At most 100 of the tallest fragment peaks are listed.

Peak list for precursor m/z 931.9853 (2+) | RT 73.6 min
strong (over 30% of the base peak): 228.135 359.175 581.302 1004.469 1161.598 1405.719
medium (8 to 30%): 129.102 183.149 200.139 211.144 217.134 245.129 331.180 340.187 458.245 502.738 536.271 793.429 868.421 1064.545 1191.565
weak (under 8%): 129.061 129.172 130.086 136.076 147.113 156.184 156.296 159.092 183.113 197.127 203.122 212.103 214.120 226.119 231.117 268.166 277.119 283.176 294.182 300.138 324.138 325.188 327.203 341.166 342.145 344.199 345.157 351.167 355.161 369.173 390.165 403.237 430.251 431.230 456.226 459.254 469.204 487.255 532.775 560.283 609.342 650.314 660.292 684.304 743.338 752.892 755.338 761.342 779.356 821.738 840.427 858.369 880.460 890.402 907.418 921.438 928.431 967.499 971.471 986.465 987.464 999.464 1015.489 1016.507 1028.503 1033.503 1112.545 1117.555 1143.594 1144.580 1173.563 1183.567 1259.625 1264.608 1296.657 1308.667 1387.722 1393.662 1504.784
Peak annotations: [(147.113, "y1 +K"), (294.182, "y2 +F"), (609.342, "y5 +MAL"), (793.429, "y7 +PS"), (880.460, "y8 +S"), (967.499, "y9 +S"), (1064.545, "y10 +P"), (532.775, "y10 2+"), (1161.598, "y11 +P"), (581.302, "y11 2+"), (1308.667, "y12 +F"), (1405.719, "y13 +P"), (1504.784, "y14 +V"), (752.892, "y14 2+"), (228.135, "b2 +NL"), (359.175, "b3 +M"), (458.245, "b4 +V"), (129.102, "y1-H2O"), (130.086, "y1-NH3"), (1143.594, "y11-H2O"), (1144.580, "y11-NH3"), (341.166, "b3-H2O"), (342.145, "b3-NH3"), (200.139, "a2"), (331.180, "a3"), (430.251, "a4"), (197.127, "int. VP"), (203.122, "int. MV-CO"), (217.134, "int. PF-CO"), (231.117, "int. MV"), (245.129, "int. PF"), (344.199, "int. LMV")]
Rank 1: NLMVPFPPSSPSMALFK
Match confidence: high, 99%
Theoretical neutral mass: 1861.9470 Da | Precursor error: +4.8 ppm | Backbone bonds with an ion: 12 of 16 | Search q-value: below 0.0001

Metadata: Species sampled: Maribacter sp. MAR_2009_72. Experimental condition: strain: MAR_2009_72 (DSM 29384); material: cells; medium: HaHa_100V with 0.3 g/L casamino acids; treatment: galactose; dose: 2 g/L; time: harvest at OD600 0.25. Protease: trypsin. Instrument used: Q Exactive HF. Fragmentation used: HCD.